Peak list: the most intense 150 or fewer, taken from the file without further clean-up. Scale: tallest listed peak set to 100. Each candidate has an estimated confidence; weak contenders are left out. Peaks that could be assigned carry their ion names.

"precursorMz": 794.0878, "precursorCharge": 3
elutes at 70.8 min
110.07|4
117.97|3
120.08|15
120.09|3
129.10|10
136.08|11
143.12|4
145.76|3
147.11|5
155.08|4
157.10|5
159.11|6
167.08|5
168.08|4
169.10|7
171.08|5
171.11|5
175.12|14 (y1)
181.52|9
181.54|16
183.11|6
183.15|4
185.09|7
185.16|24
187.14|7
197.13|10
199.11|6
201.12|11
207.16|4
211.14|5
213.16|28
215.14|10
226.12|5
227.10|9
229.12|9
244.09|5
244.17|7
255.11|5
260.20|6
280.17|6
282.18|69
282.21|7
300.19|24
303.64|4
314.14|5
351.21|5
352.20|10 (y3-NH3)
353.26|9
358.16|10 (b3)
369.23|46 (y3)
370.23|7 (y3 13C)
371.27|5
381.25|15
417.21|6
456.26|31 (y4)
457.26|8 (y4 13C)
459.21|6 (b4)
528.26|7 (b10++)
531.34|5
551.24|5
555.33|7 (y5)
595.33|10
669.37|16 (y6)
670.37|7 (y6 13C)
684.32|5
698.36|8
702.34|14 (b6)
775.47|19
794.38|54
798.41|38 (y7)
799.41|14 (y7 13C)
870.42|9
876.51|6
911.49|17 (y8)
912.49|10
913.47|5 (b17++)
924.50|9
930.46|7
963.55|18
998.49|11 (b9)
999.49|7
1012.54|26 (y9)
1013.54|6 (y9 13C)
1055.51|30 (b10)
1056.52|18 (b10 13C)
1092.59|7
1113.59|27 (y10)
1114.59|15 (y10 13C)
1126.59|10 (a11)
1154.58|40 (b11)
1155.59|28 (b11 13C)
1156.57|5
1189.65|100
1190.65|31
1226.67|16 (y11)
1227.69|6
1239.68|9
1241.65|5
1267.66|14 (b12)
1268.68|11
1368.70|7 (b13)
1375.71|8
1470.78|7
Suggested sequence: (fo)-DTLTSRPAQGVITTLENVSPPR
Confidence: uncertain
Other contenders: DT(fo)LTSRPAQGVITTLENVSPPR (outside chance)
The site of the modification is ambiguous.

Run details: Taxonomy: Mus musculus. The sample: material: liver extracellular matrix scaffold; genotype: wild type (Mfap2+/+ littermate); treatment: carbon tetrachloride (CCl4) injection; time: 8 weeks of CCl4; extract: decellularized insoluble matrix, in-solution digest. Protease: trypsin. Instrument: LTQ Orbitrap Elite, HCD.